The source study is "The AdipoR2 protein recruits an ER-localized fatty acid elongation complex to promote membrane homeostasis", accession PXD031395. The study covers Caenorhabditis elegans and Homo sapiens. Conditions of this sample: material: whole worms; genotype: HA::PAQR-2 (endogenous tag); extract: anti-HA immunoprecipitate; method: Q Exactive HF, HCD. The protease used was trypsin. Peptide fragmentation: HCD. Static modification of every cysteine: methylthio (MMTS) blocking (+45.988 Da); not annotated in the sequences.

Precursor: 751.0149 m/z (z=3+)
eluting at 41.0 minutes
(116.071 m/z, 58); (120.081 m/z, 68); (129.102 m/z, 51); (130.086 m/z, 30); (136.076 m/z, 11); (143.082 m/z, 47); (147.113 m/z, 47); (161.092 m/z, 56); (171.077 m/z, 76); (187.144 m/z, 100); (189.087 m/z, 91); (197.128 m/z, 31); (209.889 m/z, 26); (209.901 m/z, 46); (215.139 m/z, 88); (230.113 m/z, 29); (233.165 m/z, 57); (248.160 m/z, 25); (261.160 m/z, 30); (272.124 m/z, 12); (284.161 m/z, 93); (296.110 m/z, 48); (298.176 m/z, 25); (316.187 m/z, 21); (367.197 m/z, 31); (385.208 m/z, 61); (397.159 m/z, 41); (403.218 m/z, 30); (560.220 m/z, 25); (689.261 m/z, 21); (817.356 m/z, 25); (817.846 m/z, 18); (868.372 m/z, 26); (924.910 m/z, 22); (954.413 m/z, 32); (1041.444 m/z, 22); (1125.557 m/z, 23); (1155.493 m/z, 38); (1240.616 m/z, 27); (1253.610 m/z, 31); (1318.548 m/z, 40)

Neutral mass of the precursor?
Mass (neutral) 2250.023 Da, computed as (m/z − 1.00728) × 3.

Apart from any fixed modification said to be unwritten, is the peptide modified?
Nope.

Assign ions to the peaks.
129.102,y1-H2O
130.086,y1-NH3
136.076,imm(Y)
147.113,y1
161.092,a2
171.077,b2-H2O
187.144,internal TL-CO
189.087,b2
197.128,internal TL-H2O
215.139,internal TL
230.113,internal TQ
284.161,b3-H2O
296.110,y2
298.176,internal TLT-H2O
316.187,internal TLT
385.208,b4-H2O
397.159,y3
403.218,b4
560.220,y4
689.261,y5
817.356,y6
817.846,y13(2+)
868.372,y14(2+)
924.910,y15(2+)
954.413,y7
1041.444,y8
1155.493,y9
1318.548,y10

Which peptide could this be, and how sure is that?
STLTLTSTQYNSHKEYTCK (high, 99%)

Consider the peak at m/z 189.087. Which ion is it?
The annotation at m/z 189.087 is b2, which stands for the first 2 residues (ST), charge 1+.

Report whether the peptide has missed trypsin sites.
Yes; the enzyme missed 1, after K14.